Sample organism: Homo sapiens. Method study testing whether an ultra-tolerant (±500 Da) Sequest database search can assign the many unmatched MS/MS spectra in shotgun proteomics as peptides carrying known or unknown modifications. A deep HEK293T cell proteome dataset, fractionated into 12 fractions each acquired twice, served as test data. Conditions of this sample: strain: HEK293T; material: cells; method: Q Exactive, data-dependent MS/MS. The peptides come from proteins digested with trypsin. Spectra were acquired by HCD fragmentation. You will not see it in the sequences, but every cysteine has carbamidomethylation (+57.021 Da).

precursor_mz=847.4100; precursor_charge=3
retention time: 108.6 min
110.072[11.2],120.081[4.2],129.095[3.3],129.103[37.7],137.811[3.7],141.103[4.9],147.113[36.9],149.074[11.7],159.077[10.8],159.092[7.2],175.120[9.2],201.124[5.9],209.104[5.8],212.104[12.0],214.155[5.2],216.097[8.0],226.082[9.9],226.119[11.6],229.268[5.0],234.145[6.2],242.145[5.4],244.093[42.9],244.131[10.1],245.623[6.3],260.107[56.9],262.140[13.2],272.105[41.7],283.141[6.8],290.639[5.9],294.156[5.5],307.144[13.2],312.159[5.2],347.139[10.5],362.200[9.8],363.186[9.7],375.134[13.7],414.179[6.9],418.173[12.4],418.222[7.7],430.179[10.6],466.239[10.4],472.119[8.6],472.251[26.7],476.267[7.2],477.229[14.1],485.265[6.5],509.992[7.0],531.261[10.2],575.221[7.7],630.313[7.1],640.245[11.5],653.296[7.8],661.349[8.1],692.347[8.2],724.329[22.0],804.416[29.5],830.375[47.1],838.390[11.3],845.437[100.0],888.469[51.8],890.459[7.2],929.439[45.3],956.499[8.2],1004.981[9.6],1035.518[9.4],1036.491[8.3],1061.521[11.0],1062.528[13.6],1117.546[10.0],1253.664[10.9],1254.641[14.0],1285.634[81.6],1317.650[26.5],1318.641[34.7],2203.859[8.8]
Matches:
  ASMQLEETGVHAPGASQPSALDQSK as its M+1 isotope (high, 90%)
PTMs: none | Chemical formula: C105H171N31O40S | Backbone bonds with an ion: 10 of 24 | Taxon: Homo sapiens | Residues the ladder does not order: A1-S2, M3-Q4, E6-A12, P13-Q17, P18-S19, A20-L21
Peak annotations: [(110.072, "imm H"), (129.103, "y1-H2O"), (147.113, "y1"), (159.077, "b2"), (216.097, "int GAS"), (226.119, "int APG"), (234.145, "y2"), (272.105, "b3-H2O"), (294.156, "int GVH"), (347.139, "int SMQ"), (362.200, "y3"), (418.173, "b4"), (477.229, "y4"), (531.261, "b5"), (661.349, "y6"), (845.437, "y8"), (1004.981, "y20++"), (1061.521, "y21++"), (1285.634, "y13")]